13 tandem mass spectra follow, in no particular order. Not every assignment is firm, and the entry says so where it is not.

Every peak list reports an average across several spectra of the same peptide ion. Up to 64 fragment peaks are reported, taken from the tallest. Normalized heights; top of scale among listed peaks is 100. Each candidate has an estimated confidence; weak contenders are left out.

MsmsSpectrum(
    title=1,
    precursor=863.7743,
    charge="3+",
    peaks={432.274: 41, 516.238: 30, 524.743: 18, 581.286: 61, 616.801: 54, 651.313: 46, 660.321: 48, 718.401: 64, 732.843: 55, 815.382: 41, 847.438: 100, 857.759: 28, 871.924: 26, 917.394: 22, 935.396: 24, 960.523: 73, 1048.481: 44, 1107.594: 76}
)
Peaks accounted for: 432.274 (y4), 718.401 (y7 +NTA), 847.438 (y8 +E), 960.523 (y9 +I), 1107.594 (y10 +F), 935.396 (b8), 1048.481 (b9 +I), 524.743 (b9(2+)), 581.286 (b10(2+) +I), 616.801 (b11(2+) +A), 660.321 (b12(2+) +S), 815.382 (b14(2+) +YF), 871.924 (b15(2+) +I), 917.394 (b8-H2O), 651.313 (b12-H2O(2+)), 732.843 (b13-H2O(2+)), 857.759 (parent-H2O(3+))
Peptide call: KQDTDPYSIIASYFIENTASVVK, probability 90%

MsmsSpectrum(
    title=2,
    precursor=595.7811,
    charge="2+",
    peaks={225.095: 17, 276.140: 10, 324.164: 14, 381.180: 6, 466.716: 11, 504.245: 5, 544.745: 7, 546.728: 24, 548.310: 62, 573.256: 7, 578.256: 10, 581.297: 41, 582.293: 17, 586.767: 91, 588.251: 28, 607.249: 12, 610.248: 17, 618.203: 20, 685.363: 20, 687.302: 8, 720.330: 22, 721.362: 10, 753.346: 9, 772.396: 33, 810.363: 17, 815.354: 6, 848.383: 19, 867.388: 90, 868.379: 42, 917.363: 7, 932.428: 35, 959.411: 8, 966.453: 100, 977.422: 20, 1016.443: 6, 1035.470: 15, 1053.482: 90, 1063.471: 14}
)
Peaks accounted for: 581.297 (y5), 753.346 (y7 +GD), 810.363 (y8 +G), 867.388 (y9 +G), 966.453 (y10 +V), 1053.482 (y11 +S), 225.095 (b2 +HS), 324.164 (b3 +V), 381.180 (b4 +G), 610.248 (b7 +GGD), 917.363 (b10 +YGS), 1016.443 (b11 +V), 1035.470 (y11-H2O), 586.767 (parent-H2O(2+)), 582.293 (y5+i), 868.379 (y9+i)
Peptide call: HSVGGGDYGSVR, probability 99%

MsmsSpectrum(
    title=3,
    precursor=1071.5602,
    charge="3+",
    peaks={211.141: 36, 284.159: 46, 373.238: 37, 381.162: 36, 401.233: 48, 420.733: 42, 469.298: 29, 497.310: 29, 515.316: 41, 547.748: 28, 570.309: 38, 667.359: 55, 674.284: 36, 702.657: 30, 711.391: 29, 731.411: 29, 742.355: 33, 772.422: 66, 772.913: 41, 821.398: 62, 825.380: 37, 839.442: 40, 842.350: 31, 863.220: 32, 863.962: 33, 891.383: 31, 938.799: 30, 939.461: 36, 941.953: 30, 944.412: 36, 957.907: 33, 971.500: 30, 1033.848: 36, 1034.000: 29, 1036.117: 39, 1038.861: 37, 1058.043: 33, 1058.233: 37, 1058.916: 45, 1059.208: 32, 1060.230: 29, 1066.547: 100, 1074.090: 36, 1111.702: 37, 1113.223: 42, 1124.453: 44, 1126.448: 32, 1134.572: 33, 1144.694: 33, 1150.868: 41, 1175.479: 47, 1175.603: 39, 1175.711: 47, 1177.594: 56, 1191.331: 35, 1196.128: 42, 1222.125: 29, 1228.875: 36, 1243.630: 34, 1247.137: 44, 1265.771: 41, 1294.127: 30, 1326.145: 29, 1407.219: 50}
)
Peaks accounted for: 839.442 (y8), 667.359 (y12(2+)), 772.422 (y14(2+) +PL), 401.233 (b4), 284.159 (b3-H2O), 711.391 (b7-H2O), 1247.137 (b22-H2O(2+)), 373.238 (a4), 772.913 (y14(2+)+i)
Peptide call: ITSVLNTMSEELHDVPLFFSLHNIAGTVK, probability 60%

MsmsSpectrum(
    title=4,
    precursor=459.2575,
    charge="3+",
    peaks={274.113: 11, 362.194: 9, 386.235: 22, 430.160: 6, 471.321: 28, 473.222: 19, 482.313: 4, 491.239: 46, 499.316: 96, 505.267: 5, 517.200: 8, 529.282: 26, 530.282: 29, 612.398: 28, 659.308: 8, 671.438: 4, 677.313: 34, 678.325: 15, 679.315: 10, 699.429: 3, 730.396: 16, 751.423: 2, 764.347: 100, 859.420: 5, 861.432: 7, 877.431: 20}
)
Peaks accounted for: 362.194 (y3 +NTK), 491.239 (y4 +E), 677.313 (y5 +W), 764.347 (y6 +S), 877.431 (y7 +L), 386.235 (b4), 499.316 (b5 +I), 612.398 (b6 +L), 699.429 (b7 +S), 473.222 (y4-H2O), 659.308 (y5-H2O), 859.420 (y7-H2O), 471.321 (a5), 671.438 (a7), 274.113 (SW internal), 430.160 (WEN internal), 517.200 (SWEN internal), 678.325 (y5+i)
Peptide call: KVSAILSWENTK, probability 99%

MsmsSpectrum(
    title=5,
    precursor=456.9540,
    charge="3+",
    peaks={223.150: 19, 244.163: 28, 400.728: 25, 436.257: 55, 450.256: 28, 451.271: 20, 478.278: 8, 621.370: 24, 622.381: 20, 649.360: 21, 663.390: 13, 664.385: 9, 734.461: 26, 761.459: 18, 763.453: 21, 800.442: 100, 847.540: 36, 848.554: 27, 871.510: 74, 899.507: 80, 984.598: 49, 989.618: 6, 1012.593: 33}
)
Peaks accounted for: 244.163 (y2 +PK), 478.278 (b4), 800.442 (b8), 400.728 (b8(2+)), 899.507 (b9 +V), 450.256 (b9(2+)), 1012.593 (b10 +I), 223.150 (a2), 871.510 (a9), 984.598 (a10), 451.271 (parent-NH3(3+))
Peptide call: HIARPPAGVIIPK, probability 90%

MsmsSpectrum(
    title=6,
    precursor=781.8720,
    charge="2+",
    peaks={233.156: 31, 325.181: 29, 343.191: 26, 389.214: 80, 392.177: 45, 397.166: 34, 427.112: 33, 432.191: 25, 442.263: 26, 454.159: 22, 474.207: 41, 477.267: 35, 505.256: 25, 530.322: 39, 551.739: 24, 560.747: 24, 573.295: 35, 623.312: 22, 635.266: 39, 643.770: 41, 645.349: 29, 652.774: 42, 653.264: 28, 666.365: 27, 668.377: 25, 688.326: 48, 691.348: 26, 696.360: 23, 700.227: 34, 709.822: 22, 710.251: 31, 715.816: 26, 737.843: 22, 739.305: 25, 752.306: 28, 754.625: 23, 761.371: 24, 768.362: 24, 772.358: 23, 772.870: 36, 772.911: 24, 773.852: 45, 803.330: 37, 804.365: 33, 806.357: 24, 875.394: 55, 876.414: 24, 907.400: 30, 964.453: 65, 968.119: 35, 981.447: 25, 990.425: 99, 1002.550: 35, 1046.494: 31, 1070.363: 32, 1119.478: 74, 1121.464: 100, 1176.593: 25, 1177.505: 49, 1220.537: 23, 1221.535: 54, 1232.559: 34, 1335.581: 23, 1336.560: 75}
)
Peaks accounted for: 530.322 (y4), 645.349 (y5 +D), 875.394 (y7 +DD), 990.425 (y8 +D), 1121.464 (y9 +M), 1220.537 (y10 +V), 1335.581 (y11 +D), 343.191 (b3 +KVD), 442.263 (b4 +V), 573.295 (b5 +M), 688.326 (b6 +D), 803.330 (b7 +D), 325.181 (b3-H2O), 772.870 (parent-H2O(2+))
Peptide call: KVDVMDDDDLIER, probability 99%

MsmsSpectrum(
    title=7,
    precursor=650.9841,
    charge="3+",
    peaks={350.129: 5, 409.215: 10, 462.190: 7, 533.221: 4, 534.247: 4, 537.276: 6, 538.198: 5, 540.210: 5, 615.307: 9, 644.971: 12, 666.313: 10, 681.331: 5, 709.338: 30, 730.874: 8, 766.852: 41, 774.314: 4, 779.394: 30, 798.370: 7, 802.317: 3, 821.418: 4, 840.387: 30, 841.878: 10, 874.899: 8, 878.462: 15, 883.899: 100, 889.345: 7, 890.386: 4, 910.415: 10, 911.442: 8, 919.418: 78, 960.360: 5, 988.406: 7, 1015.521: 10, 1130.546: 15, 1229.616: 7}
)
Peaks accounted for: 409.215 (y3 +YAR), 537.276 (y4 +Q), 666.313 (y5 +E), 779.394 (y6 +I), 878.462 (y7 +V), 1015.521 (y8 +H), 1130.546 (y9 +D), 1229.616 (y10 +V), 615.307 (y10(2+)), 709.338 (y12(2+) +GM), 766.852 (y13(2+) +D), 840.387 (y14(2+) +F), 883.899 (y15(2+) +S), 919.418 (y16(2+) +A), 534.247 (b5), 874.899 (y15-H2O(2+)), 910.415 (y16-H2O(2+)), 644.971 (parent-H2O(3+)), 350.129 (SFD internal)
Peptide call: IASFDGMVDHVIEQYAR, probability 99%

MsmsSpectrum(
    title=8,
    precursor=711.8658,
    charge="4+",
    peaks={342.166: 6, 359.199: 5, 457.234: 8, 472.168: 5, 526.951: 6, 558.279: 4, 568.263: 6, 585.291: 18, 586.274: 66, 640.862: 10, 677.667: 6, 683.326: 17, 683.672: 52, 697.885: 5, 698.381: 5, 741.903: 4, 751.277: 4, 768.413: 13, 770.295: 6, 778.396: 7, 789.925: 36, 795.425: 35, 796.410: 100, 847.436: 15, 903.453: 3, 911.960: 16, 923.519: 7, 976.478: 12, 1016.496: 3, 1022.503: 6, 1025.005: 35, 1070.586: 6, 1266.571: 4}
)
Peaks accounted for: 359.199 (y3 +PSR), 585.291 (y5 +PE), 795.425 (y7 +PI), 923.519 (y8 +K), 1070.586 (y9 +F), 640.862 (y11(2+) +PI), 697.885 (y12(2+) +N), 789.925 (y14(2+) +PS), 526.951 (y14(3+)), 847.436 (y15(2+) +D), 911.960 (y16(2+) +E), 976.478 (y17(2+) +E), 1025.005 (y18(2+) +P), 683.672 (y18(3+)), 457.234 (b5), 586.274 (b6 +E), 683.326 (b7 +P), 342.166 (b7(2+)), 796.410 (b8 +L), 1022.503 (b10 +PE), 1266.571 (b12 +ED), 903.453 (y16-NH3(2+)), 568.263 (b6-H2O), 778.396 (b8-H2O), 1016.496 (b19-H2O(2+)), 558.279 (a6), 768.413 (a8), 698.381 (y12(2+)+i)
Peptide call: KAAGEEPLPEEDPSNPIFKPIPEPSR, probability 99%

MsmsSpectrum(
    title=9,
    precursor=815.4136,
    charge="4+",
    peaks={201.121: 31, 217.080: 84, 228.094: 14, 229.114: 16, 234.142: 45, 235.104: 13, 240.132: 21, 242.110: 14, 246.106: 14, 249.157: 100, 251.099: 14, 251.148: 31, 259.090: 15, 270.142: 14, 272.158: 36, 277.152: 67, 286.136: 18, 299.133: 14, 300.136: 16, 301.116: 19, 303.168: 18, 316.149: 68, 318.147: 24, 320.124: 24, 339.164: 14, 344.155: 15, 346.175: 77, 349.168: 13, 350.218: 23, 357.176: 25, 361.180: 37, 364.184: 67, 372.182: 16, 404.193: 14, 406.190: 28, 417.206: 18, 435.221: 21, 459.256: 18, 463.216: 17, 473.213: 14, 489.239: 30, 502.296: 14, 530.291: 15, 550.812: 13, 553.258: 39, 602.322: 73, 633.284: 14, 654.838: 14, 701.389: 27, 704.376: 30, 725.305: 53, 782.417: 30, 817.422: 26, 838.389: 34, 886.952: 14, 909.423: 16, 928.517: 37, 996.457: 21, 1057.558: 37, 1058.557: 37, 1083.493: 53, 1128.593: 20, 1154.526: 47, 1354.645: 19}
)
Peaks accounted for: 654.838 (y13(2+)), 704.376 (y14(2+) +V), 782.417 (y16(2+) +GV), 251.148 (b2 +IH), 350.218 (b3 +V), 530.291 (y10-H2O(2+)), 602.322 (y12-H2O(2+))
Peptide call: IHVPGPLYMTEEEAQGVVSSGHSVPRPAGTR, probability 60%

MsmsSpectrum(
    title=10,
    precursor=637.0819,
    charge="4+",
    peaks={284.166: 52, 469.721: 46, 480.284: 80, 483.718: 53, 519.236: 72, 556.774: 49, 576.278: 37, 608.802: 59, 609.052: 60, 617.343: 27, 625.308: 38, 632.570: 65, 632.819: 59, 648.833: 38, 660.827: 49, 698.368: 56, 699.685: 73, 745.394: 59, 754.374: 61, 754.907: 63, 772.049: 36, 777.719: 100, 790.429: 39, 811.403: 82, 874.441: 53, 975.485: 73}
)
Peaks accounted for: 284.166 (y2 +HK), 480.284 (y4 +PV), 617.343 (y5 +H), 745.394 (y7 +GA), 874.441 (y8 +E), 975.485 (y9 +T), 556.774 (y10(2+) +H), 648.833 (y12(2+) +AI), 698.368 (y13(2+) +V), 754.907 (y14(2+) +L), 790.429 (y15(2+) +A), 699.685 (y20(3+)), 777.719 (y22(3+) +AY), 811.403 (y23(3+) +T), 608.802 (y23(4+)), 483.718 (b9(2+)), 519.236 (b10(2+) +A), 625.308 (b12(2+) +LV), 660.827 (b13(2+) +A), 632.570 (parent-H2O(4+)), 632.819 (parent-NH3(4+)), 609.052 (y23(4+)+i)
Peptide call: ITAYHEGGHALVAIHTEGAHPVHK, probability 99%

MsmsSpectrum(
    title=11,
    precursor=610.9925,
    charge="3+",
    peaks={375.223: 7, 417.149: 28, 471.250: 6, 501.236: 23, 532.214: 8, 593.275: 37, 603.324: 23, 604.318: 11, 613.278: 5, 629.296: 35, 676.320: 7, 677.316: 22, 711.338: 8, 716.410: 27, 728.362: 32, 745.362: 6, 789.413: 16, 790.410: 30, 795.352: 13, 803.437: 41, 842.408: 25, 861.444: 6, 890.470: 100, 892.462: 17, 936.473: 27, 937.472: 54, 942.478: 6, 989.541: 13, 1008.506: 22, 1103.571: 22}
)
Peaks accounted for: 603.324 (y5), 716.410 (y6 +L), 803.437 (y7 +S), 890.470 (y8 +S), 989.541 (y9 +V), 1103.571 (y10 +N), 501.236 (b4), 629.296 (b5 +Q), 728.362 (b6 +V), 842.408 (b7 +N), 711.338 (b6-NH3), 417.149 (C(+57.02)QQ internal), 604.318 (y5+i)
Peptide call: IVC(+57.02)QQVNVSSLEDVIK, probability 99%

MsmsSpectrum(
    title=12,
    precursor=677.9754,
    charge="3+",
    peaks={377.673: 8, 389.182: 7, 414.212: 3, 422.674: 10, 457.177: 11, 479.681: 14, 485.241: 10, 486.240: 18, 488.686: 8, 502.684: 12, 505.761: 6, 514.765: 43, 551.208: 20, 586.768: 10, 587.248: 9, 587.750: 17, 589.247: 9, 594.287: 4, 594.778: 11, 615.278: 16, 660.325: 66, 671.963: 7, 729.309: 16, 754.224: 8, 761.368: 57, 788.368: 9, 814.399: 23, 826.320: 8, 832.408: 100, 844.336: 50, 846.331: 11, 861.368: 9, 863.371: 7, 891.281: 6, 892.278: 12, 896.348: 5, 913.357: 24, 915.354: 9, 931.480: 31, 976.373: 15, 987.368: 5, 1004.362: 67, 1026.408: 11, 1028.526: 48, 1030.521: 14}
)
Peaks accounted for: 660.325 (y6), 761.368 (y7 +T), 832.408 (y8 +A), 931.480 (y9 +V), 1028.526 (y10 +P), 514.765 (y10(2+)), 594.778 (y11(2+) +C(+57.02)), 414.212 (b3 +IHY), 485.241 (b4 +A), 729.309 (b6 +ED), 844.336 (b7 +D), 422.674 (b7(2+)), 1004.362 (b8 +C(+57.02)), 502.684 (b8(2+)), 551.208 (b9(2+) +P), 814.399 (y8-H2O), 505.761 (y10-H2O(2+)), 826.320 (b7-H2O), 976.373 (a8), 671.963 (parent-H2O(3+))
Peptide call: IHYAEDDC(+57.02)PVATPDGFPK, probability 99%

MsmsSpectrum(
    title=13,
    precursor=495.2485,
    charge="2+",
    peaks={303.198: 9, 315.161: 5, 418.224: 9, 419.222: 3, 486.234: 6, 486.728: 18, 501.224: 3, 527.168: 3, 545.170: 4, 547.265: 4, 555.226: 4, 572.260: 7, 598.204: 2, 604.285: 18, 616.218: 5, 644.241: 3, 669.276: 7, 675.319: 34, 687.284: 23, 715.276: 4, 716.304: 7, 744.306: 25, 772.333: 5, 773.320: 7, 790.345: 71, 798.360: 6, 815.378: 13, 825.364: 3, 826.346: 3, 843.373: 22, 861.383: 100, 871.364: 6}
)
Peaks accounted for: 303.198 (y3 +GVK), 418.224 (y4 +D), 547.265 (y5 +E), 604.285 (y6 +G), 675.319 (y7 +A), 790.345 (y8 +D), 861.383 (y9 +A), 315.161 (b3 +KAD), 572.260 (b6 +AGE), 687.284 (b7 +D), 744.306 (b8 +G), 843.373 (b9 +V), 772.333 (y8-H2O), 773.320 (y8-NH3), 669.276 (b7-H2O), 825.364 (b9-H2O), 826.346 (b9-NH3), 716.304 (a8), 815.378 (a9), 486.234 (parent-H2O(2+)), 486.728 (parent-NH3(2+)), 419.222 (y4+i)
Peptide call: KADAGEDGVK, probability 99%

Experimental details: The biological material was derived from Zea mays. The spectra were recorded with CID fragmentation.